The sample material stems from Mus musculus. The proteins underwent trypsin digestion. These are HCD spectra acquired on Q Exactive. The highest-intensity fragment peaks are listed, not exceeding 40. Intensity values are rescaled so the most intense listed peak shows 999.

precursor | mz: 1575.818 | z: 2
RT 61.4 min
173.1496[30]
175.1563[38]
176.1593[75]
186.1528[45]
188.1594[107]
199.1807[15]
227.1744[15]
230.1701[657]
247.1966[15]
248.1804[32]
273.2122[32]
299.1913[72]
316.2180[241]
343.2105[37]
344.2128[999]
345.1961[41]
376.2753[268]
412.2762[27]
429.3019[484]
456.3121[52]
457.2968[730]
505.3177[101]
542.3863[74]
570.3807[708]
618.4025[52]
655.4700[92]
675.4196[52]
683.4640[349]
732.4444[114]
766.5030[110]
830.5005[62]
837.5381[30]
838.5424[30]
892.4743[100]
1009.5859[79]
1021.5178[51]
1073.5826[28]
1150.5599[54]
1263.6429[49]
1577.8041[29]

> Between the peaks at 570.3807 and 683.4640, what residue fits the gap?
The distance between the peaks is 113.0833, which fits the residue mass of leucine or isoleucine (L/I), 113.0841.

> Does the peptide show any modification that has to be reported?
Yes, it has a TMT 6/10/11-plex tag on the N-terminus, oxidation on M5, carbamidomethylation on C20 and a TMT 6/10/11-plex tag on K25.

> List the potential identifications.
[TMT6plex]-NILIM[Oxidation]AGDEASTIAEIIEEC[Carbamidomethyl]GGLEK[TMT6plex] (confidence 99%)

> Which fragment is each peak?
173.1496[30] none
175.1563[38] none
176.1593[75] none
186.1528[45] none
188.1594[107] none
199.1807[15] internal IL-CO
227.1744[15] internal IL
230.1701[657] whole tag
247.1966[15] none
248.1804[32] none
273.2122[32] none
299.1913[72] none
316.2180[241] a1
343.2105[37] none
344.2128[999] b1
345.1961[41] none
376.2753[268] y1
412.2762[27] none
429.3019[484] a2
456.3121[52] none
457.2968[730] b2
505.3177[101] y2
542.3863[74] a3
570.3807[708] b3
618.4025[52] y3
655.4700[92] a4
675.4196[52] y4
683.4640[349] b4
732.4444[114] y5
766.5030[110] b5-CH4SO
830.5005[62] b5
837.5381[30] b6-CH4SO
838.5424[30] b6-CH4SO iso1
892.4743[100] y6
1009.5859[79] b8-CH4SO
1021.5178[51] y7
1073.5826[28] b8
1150.5599[54] y8
1263.6429[49] y9
1577.8041[29] none